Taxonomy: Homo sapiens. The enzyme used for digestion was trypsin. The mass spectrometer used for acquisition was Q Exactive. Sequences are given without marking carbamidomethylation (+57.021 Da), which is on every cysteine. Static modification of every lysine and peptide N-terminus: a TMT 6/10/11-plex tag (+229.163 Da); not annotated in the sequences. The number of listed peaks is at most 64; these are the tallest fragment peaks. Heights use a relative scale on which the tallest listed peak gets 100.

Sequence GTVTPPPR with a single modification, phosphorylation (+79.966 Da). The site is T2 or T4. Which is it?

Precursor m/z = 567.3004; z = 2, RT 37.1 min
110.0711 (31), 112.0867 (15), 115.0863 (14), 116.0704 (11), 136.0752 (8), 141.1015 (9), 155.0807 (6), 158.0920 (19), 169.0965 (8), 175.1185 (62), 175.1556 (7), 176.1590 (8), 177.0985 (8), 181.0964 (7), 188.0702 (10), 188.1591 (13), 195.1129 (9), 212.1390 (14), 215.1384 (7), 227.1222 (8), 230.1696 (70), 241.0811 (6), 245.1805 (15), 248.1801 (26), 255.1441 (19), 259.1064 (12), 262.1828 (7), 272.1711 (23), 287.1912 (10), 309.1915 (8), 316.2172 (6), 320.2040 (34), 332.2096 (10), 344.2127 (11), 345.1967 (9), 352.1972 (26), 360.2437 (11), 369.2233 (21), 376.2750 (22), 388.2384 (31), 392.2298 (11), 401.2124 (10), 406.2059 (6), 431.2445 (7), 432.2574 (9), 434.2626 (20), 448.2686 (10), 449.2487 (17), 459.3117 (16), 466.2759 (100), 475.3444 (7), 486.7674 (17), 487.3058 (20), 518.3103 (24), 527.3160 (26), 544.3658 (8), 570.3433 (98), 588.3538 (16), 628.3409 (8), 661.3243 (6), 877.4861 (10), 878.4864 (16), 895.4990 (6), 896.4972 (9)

The site that agrees with b2 at 388.2384 and b3 at 487.3058 is T4 and not T2. Site: T4. Peptide: GTVT(ph)PPPR.

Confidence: almost certain
Fragment annotation: 466.2759 [y4], 570.3433 [b4-H3PO4], 230.1696 [whole tag], 175.1185 [y1], 388.2384 [b2], 352.1972 [y3-NH3], 518.3103 [precursor-H3PO4^2], 272.1711 [y2], 369.2233 [y3], 487.3058 [b3], 255.1441 [y2-NH3], 158.0920 [y1-NH3], 449.2487 [y4-NH3], 459.3117 [a3], 112.0867 [immonium R-NH3], 360.2437 [a2], 448.2686 [y4-H2O], 287.1912 [b1], 195.1129 [internal-PP]